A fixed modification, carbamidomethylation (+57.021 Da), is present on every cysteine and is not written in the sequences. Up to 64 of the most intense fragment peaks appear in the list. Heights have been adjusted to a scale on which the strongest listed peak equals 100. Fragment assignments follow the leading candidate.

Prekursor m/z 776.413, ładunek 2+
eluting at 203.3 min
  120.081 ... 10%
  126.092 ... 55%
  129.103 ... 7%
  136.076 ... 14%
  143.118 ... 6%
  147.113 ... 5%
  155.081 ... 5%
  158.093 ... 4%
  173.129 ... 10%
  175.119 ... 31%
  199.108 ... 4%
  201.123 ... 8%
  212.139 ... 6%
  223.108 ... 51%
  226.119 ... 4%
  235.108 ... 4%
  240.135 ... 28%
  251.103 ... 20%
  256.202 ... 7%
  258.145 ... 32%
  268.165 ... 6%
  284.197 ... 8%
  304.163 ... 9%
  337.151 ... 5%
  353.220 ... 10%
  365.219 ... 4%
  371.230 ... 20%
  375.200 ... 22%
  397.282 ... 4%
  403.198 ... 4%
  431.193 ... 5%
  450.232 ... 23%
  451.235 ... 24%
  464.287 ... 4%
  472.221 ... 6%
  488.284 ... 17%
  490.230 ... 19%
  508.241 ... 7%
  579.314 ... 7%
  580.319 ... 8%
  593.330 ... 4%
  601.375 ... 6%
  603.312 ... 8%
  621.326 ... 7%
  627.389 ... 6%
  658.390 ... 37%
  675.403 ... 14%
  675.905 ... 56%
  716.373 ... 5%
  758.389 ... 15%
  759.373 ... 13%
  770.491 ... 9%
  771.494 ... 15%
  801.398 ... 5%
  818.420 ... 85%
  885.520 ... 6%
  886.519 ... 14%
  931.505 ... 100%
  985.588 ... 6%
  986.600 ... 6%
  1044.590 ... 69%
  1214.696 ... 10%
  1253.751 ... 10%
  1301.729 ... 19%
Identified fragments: 175.119 [y1+ +R]; 304.163 [y2+ +E]; 375.200 [y3+ +A]; 488.284 [y4+ +L]; 658.390 [y6+ +GL]; 818.420 [y7+ +C]; 931.505 [y8+ +L]; 1044.590 [y9+ +L]; 1214.696 [y10+ +K[+42.0106]]; 1301.729 [y11+ +S]; 251.103 [b2+ +SY]; 508.241 [b4+ +SK[+42.0106]]; 621.326 [b5+ +L]; 158.093 [y1-NH3+]; 801.398 [y7-NH3+]; 490.230 [b4-H2O+]; 603.312 [b5-H2O+]; 580.319 [b10-H2O++]; 223.108 [a2+]; 593.330 [a5+]; 240.135 [int. SK[+42.0106]-H2O]; 256.202 [int. K[+42.0106]L-CO]; 258.145 [int. SK[+42.0106]]; 284.197 [int. K[+42.0106]L]; 353.220 [int. SK[+42.0106]L-H2O]; 371.230 [int. SK[+42.0106]L]; 397.282 [int. K[+42.0106]LL]; 126.092 [immonium K(ac)-NH3]; 136.076 [immonium Y]; 143.118 [immonium K(ac)]
Sequences that fit: {"SYSK[+42.0106]LLCGLLAER": "confident, 98%"}
Mods: acetylation on K4 | Chemical formula: C68H114N18O21S | Monoisotopic mass: 1550.8127 Da | Intensity explained: 68% | Backbone bonds with an ion: 10 of 12 | Protein: Macrophage migration inhibitory factor (MIF, P14174) | Protein positions: 75-87 | Species: Homo sapiens | Residues the ladder does not order: S1-Y2, G8-L9

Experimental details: The analysed material came from Homo sapiens. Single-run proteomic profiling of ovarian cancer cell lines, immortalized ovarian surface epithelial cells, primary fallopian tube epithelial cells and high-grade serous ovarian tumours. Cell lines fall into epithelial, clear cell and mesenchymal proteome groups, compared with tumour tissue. Conditions of this sample: material: cell line; strain: CAOV3. Peptides were produced with trypsin as the protease. Fragmentation type: HCD.